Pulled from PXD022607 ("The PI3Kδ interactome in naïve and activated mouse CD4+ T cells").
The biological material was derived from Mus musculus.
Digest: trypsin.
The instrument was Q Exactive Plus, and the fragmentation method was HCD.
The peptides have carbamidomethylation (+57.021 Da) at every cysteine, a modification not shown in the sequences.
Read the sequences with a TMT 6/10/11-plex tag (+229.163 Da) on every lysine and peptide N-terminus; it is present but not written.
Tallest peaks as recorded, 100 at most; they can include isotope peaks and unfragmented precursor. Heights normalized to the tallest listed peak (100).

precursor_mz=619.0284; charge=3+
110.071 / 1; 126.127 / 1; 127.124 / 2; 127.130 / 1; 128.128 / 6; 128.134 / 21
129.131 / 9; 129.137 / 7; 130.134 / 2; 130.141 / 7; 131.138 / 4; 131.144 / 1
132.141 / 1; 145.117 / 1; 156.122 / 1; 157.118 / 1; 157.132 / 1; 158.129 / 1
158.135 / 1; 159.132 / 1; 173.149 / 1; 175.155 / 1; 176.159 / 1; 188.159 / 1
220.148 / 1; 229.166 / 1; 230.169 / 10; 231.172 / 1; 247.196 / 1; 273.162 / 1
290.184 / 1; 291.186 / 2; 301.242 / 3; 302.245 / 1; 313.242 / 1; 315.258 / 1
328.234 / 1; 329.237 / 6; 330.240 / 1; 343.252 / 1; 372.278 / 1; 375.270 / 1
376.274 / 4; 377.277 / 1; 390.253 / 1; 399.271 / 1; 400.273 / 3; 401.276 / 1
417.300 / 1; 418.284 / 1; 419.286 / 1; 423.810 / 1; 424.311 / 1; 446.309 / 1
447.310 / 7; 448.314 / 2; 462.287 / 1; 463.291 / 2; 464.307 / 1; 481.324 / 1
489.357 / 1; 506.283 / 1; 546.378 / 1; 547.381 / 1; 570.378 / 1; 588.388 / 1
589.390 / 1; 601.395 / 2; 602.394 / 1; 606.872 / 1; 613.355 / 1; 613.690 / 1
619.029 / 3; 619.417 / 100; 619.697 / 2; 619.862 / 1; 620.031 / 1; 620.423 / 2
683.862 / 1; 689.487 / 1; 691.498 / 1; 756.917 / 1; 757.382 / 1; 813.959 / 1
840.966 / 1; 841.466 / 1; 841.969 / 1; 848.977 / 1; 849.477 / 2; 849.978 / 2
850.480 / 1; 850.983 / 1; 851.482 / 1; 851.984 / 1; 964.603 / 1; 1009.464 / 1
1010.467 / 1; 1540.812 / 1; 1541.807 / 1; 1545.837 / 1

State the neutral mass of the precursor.
Neutral mass: 1854.063 Da; formula: (m/z − 1.00728) × 3.

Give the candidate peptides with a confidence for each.
IM[Dioxidation]HNHDKLK (confidence 90%)

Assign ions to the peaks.
m/z 110.071: Imm-H
m/z 126.127: reporter ion
m/z 127.124: reporter ion
m/z 127.130: reporter ion
m/z 128.128: reporter ion
m/z 128.134: reporter ion
m/z 129.131: reporter ion
m/z 129.137: reporter ion
m/z 130.134: reporter ion
m/z 130.141: reporter ion
m/z 131.138: reporter ion
m/z 131.144: reporter ion
m/z 132.141: reporter ion iso1
m/z 230.169: whole tag
m/z 231.172: whole tag iso1
m/z 315.258: a1
m/z 343.252: b1
m/z 376.274: y1
m/z 377.277: y1 iso1
m/z 423.810: y3(2+)
m/z 424.311: y3(2+) iso1
m/z 481.324: y4(2+)
m/z 489.357: y2
m/z 506.283: b2
m/z 606.872: y6(2+)
m/z 613.355: p-NH3(3+)
m/z 613.690: p-NH3(3+) iso1
m/z 619.029: p(3+)
m/z 683.862: b7(2+)
m/z 756.917: y8(2+)
m/z 757.382: b4
m/z 1009.464: b6
m/z 1010.467: b6 iso1

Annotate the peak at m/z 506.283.
What appears at m/z 506.283 is b2, namely the first 2 residues (IM), charge 1+.

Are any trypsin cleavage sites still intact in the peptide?
It contains 1, located after K7.

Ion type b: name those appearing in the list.
b1, b2, b4, b6 and b7.

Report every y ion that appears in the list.
y1, y2, y3, y4, y6 and y8.